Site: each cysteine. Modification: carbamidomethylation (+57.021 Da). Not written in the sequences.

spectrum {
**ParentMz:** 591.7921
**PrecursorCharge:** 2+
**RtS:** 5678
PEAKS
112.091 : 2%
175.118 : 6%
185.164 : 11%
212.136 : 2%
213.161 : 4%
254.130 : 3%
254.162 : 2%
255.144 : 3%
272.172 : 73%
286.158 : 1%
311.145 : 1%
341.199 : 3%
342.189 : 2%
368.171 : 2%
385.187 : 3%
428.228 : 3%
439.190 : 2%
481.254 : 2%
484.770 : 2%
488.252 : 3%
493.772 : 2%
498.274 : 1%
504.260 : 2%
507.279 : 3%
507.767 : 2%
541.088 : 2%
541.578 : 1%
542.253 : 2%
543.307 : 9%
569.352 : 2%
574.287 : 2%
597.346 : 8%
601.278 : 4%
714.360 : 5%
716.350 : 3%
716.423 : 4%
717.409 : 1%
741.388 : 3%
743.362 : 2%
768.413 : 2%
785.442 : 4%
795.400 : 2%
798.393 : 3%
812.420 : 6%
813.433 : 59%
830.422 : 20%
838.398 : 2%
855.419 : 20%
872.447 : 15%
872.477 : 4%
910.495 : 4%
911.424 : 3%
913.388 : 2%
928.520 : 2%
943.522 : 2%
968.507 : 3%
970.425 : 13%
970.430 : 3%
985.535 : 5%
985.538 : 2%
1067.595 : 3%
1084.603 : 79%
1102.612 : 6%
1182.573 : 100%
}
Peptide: VLGGGGRFS[Phospho]PR, probability 99%
Mods: phosphorylation on S9
Monoisotopic mass: 1181.5707 Da
Error: -0.9 ppm
Share of listed intensity explained: 58%
Ion assignments:
175.12 y1 +R
272.17 y2 +P
913.39 y8
970.43 y9 +G
542.25 y10++ +L
213.16 b2 +VL
597.35 b7
911.42 b9 +FS[Phospho]
254.16 y2-H2O
255.14 y2-NH3
341.20 y3-H3PO4
488.25 y4-H3PO4
872.45 y9-H3PO4
985.54 y10-H3PO4
813.43 b9-H3PO4
910.50 b10-H3PO4
185.16 a2
569.35 a7
1182.57 prec

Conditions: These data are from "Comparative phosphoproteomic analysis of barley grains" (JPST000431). The digest was prepared with trypsin. Tandem mass spectra were obtained on TripleTOF 5600.